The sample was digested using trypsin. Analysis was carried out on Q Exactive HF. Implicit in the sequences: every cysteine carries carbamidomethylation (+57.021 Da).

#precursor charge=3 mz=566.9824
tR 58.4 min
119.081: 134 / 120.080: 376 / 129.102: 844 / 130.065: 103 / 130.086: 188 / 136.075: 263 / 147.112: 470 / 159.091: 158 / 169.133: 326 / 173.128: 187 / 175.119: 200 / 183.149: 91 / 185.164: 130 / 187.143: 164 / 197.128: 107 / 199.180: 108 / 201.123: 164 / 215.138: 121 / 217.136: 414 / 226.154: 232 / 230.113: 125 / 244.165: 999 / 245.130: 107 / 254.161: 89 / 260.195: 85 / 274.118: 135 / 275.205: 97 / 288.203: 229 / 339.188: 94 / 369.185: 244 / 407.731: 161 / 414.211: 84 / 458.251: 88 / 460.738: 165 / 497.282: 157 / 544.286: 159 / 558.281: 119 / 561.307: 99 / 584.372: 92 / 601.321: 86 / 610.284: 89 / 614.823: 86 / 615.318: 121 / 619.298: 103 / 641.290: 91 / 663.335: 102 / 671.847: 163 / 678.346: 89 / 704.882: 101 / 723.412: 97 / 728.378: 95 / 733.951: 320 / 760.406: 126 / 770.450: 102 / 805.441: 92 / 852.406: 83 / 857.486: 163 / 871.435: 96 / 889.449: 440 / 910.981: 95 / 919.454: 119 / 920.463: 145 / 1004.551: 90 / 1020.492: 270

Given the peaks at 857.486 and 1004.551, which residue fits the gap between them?
The spacing of 147.065 matches phenylalanine (F), whose residue mass is 147.068.

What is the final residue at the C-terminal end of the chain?
It is lysine (K).

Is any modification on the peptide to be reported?
Nope.

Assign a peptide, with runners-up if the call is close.
RPDKPTFSWINIPK (confidence 99%)

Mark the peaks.
120.080  immonium F
129.102  y(1)-H2O
130.086  y(1)-NH3
147.112  y(1)
159.091  immonium W
226.154  y(2)-H2O
244.165  y(2)
254.161  b(2)
339.188  b(6)-H2O 2+
369.185  b(3)
414.211  internal WIN
497.282  b(4)
558.281  b(9) 2+
561.307  p-NH3 3+
584.372  y(5)
614.823  b(10) 2+
663.335  b(11)-NH3 2+
671.847  b(11) 2+
678.346  b(6)-NH3
728.378  b(12) 2+
770.450  y(6)
857.486  y(7)
1004.551  y(8)

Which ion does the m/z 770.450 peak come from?
m/z 770.450 represents y(6), namely the last 6 residues (WINIPK), charge 1+.

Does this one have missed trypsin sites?
The peptide contains none.

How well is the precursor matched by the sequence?
Calculated m/z: 566.9824; error: 0.0 ppm.